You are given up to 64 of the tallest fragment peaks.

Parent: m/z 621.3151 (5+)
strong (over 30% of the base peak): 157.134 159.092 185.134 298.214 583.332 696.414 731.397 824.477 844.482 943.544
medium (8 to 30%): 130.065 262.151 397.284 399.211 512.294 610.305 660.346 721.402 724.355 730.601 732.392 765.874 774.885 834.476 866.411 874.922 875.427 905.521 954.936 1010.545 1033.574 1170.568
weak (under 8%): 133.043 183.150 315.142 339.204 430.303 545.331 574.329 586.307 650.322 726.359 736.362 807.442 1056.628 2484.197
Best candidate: AIPNHNVFRPADAVETAEC(cam)WQLALHSR (90%)
Theoretical neutral mass: 3101.5254 Da; Precursor error: +4.4 ppm; Intensity explained: 45%; Protein: Transketolase (tkt, Q57BF3); Taxon: Brucella abortus; Measured neutral mass: 3101.539 Da
Annotated peaks: a2 157.134 | y6 696.414 | y5 583.332 | immonium W 159.092 | int. LAL 298.214 | y7 824.477 | y4 512.294 | y3 399.211 | y9 1170.568 | y8 1010.545 | y2 262.151 | y7-NH3 807.442 | y10²⁺ 650.322 | y12²⁺ 736.362 | immonium C(cam) 133.043

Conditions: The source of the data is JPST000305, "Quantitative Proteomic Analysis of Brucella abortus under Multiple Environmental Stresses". Species sampled: Brucella abortus. Experimental condition: strain: 104-M; material: cells. Enzyme: trypsin. Recorded on Q Exactive.